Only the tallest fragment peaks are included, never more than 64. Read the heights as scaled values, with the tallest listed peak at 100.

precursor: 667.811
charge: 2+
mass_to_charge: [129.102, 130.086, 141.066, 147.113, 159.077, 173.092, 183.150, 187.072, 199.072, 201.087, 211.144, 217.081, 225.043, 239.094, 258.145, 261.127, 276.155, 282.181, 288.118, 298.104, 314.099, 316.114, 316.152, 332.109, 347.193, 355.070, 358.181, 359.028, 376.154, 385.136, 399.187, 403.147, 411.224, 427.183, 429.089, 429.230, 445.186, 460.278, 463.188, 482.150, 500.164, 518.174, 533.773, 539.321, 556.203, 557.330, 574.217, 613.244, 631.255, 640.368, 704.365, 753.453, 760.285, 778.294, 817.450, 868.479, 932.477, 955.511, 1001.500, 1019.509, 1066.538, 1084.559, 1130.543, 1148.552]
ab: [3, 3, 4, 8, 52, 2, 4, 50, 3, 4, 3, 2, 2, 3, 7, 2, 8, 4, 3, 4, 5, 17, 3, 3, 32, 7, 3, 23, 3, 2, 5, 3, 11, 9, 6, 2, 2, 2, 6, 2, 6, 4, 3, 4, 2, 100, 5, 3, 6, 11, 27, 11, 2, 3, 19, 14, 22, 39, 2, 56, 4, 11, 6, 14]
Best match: DAESDLM(ox)PIAEK, probability 99%
Mods: oxidation on M7
Cleavages seen: 10 of 11
Protein match: Rab proteins geranylgeranyltransferase component A (LOC113508531, A0A7E5X2K3)
Protein positions: 412-423
Precursor neutral mass: 1333.607 Da
Residues the ladder does not order: D1-A2
Fragment ions:
147.113	y1
276.155	y2
347.193	y3
460.278	y4
557.330	y5
704.365	y6
817.450	y7
932.477	y8
1019.509	y9
1148.552	y10
187.072	b2
316.114	b3
403.147	b4
518.174	b5
631.255	b6
778.294	b7
129.102	y1-H2O
130.086	y1-NH3
258.145	y2-H2O
539.321	y5-H2O
640.368	y6-CH4SO
753.453	y7-CH4SO
868.479	y8-CH4SO
955.511	y9-CH4SO
1001.500	y9-H2O
1084.559	y10-CH4SO
1130.543	y10-H2O
298.104	b3-H2O
385.136	b4-H2O
500.164	b5-H2O
613.244	b6-H2O
760.285	b7-H2O
159.077	a2
288.118	a3
173.092	internal-AE-CO
183.150	internal-PI-CO
199.072	internal-ES-H2O
201.087	internal-AE
211.144	internal-PI
217.081	internal-ES
261.127	internal-LM(ox)
282.181	internal-PIA
314.099	internal-ESD-H2O
316.152	internal-SDL
332.109	internal-ESD
358.181	internal-LM(ox)P
376.154	internal-DLM(ox)
411.224	internal-PIAE
463.188	internal-SDLM(ox)

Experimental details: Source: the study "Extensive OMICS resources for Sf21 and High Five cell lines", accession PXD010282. The study's record names Spodoptera frugiperda and Trichoplusia ni. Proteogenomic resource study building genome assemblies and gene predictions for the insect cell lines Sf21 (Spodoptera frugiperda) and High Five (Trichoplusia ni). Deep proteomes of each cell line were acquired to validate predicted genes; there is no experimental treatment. Recorded for this sample: strain: High Five; material: cells; extract: tryptic peptides, high pH reversed-phase prefractionated; method: MaxQuant Andromeda peak list, HCD FTMS. Digestion was done with trypsin. Where isotope peaks gave a fragment's charge, it was converted to its singly charged m/z.